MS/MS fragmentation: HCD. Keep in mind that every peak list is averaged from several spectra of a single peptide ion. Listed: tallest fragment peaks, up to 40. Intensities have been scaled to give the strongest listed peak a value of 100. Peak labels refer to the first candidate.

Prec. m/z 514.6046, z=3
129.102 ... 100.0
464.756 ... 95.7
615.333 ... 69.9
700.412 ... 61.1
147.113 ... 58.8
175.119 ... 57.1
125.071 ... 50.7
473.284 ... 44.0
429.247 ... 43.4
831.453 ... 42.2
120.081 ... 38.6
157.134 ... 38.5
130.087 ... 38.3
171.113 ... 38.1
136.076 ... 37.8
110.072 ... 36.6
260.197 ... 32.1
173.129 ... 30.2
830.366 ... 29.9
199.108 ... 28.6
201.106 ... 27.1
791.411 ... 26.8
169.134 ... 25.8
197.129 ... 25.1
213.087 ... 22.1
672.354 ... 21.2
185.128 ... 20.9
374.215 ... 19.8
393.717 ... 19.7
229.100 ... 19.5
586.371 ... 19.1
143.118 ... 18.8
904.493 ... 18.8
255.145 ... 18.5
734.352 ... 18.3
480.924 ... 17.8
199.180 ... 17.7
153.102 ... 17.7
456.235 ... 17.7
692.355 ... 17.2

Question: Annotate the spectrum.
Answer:
y(1) +K 147.113
y(2) +I 260.197
y(6) 791.411
y(7) +L 904.493
y(10) 2+ +PDI 615.333
y(11) 2+ +N 672.354
y(12) 3+ +P 480.924
b(2) +TP 199.108
y(1)-H2O 129.102
y(1)-NH3 130.087
a(2) 171.113

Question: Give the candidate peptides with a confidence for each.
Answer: TPNPDILC(cam)NKEIK (almost certain)